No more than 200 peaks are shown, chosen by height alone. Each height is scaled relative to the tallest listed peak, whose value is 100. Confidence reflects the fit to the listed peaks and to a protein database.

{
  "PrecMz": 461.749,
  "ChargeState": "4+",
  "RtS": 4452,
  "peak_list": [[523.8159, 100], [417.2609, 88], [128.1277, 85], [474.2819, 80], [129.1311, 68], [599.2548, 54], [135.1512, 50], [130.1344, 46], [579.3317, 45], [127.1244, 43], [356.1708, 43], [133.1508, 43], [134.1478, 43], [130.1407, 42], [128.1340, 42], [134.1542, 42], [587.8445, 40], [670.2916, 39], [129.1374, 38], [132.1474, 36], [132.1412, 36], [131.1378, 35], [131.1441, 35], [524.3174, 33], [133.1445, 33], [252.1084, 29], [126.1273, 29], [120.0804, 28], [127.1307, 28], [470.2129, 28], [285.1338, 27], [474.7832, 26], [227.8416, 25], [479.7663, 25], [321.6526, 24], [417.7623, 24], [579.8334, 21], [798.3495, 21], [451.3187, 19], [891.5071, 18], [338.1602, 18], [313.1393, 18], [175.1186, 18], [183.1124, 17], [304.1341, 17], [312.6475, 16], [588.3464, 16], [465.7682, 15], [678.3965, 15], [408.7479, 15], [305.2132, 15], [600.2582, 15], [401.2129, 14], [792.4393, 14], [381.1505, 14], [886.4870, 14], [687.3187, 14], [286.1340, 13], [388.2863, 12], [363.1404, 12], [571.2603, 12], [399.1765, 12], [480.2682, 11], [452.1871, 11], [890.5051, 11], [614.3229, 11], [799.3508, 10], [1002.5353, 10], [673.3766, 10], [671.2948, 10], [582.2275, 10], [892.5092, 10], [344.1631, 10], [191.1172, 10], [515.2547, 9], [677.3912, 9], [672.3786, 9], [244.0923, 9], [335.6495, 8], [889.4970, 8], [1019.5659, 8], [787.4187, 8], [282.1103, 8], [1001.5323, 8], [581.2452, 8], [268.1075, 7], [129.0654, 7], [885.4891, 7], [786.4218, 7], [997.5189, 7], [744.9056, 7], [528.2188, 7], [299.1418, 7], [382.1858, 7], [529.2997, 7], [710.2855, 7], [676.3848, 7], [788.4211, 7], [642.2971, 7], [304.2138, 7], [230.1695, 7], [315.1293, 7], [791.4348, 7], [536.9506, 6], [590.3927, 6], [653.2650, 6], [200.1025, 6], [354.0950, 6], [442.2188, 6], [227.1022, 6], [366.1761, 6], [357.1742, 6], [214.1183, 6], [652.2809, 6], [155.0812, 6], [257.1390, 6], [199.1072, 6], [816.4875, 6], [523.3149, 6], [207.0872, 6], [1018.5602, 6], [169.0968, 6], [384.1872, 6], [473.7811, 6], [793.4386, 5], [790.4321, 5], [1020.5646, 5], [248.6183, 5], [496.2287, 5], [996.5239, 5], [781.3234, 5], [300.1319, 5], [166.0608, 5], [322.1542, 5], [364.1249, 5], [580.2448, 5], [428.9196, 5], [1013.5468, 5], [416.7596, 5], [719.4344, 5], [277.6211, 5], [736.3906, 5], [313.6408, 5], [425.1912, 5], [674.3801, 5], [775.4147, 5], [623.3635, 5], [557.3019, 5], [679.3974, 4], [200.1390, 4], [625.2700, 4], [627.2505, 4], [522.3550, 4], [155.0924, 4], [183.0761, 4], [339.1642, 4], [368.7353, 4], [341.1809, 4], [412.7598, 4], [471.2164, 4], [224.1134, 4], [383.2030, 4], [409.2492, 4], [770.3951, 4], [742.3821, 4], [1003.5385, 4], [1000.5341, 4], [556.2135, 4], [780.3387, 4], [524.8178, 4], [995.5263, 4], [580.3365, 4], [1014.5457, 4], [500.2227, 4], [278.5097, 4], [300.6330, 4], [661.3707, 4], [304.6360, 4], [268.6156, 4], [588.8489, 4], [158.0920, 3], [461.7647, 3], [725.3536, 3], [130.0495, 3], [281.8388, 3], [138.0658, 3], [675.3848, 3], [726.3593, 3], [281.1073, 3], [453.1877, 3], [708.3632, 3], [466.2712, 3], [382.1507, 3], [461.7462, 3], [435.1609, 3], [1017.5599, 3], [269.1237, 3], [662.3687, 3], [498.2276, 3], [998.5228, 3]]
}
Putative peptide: AFHNEAQVNPERK(tmtpro) [99%]
Formula: C74[13C]7H127N23[15N]2O24
Calculated mass: 1842.9661 Da
Share of listed intensity explained: 71%
From protein: T-complex protein 1 subunit alpha (TCP1, P17987)
Location: 469-481
Species: Homo sapiens
Ions assigned:
120.0804: immonium F
126.1273: tag reporter
127.1244: tag reporter
127.1307: tag reporter
128.1277: tag reporter
128.1340: tag reporter
129.1311: tag reporter
129.1374: tag reporter
130.1344: tag reporter
130.1407: tag reporter
131.1378: tag reporter
131.1441: tag reporter
132.1412: tag reporter
132.1474: tag reporter
133.1445: tag reporter
133.1508: tag reporter
134.1478: tag reporter
134.1542: tag reporter
135.1512: tag reporter
191.1172: a2
199.1072: int(PE-CO)
200.1025: int(AQ)
214.1183: int(VN)
224.1134: int(HN-CO)
227.1022: int(PE)
244.0923: int(NE)
252.1084: int(HN)
257.1390: int(FH-CO)
278.5097: y4+++
285.1338: int(FH)
286.1340: int(FH) isotope
300.1319: b5++
300.6330: b5++ isotope
304.2138: y2++
305.2132: tag ion
315.1293: int(NEA)
335.6495: b6++
338.1602: b3-H2O
339.1642: b3-H2O isotope
356.1708: b3
357.1742: b3 isotope
363.1404: int(HNE-H2O)
368.7353: y3++
381.1505: int(HNE)
382.1507: int(HNE) isotope
383.2030: int(PER)
399.1765: int(FHN)
408.7479: y4-NH3++
409.2492: y4-NH3++ isotope
417.2609: y4++
417.7623: y4++ isotope
442.2188: a4
451.3187: y1
452.1871: int(HNEA)
453.1877: int(HNEA) isotope
461.7462: prec++++
465.7682: y5-NH3++
466.2712: y5-NH3++ isotope
470.2129: b4
471.2164: b4 isotope
474.2819: y5++
474.7832: y5++ isotope
523.8159: y6++
524.3174: y6++ isotope
524.8178: y6++ 2nd isotope
528.2188: int(FHNE)
571.2603: a5
579.3317: y7-NH3++
579.8334: y7-NH3++ isotope
580.3365: y7-NH3++ 2nd isotope
581.2452: b5-H2O
582.2275: b5-NH3
587.8445: y7++
588.3464: y7++ isotope
588.8489: y7++ 2nd isotope
590.3927: y2-NH3
599.2548: b5
600.2582: b5 isotope
623.3635: y8++
642.2971: a6
652.2809: b6-H2O
653.2650: b6-NH3
670.2916: b6
671.2948: b6 isotope
719.4344: y3-NH3
736.3906: y10-NH3++
744.9056: y10++
780.3387: b7-H2O
781.3234: b7-NH3
798.3495: b7
799.3508: b7 isotope
816.4875: y4-NH3

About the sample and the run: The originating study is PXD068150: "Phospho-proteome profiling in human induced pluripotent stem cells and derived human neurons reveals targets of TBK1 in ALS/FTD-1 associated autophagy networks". The biological source of the sample is Homo sapiens. Sample details: method: TMTpro 18-plex, Orbitrap HCD MS2. Digested with trypsin. The experiment used HCD for fragmentation.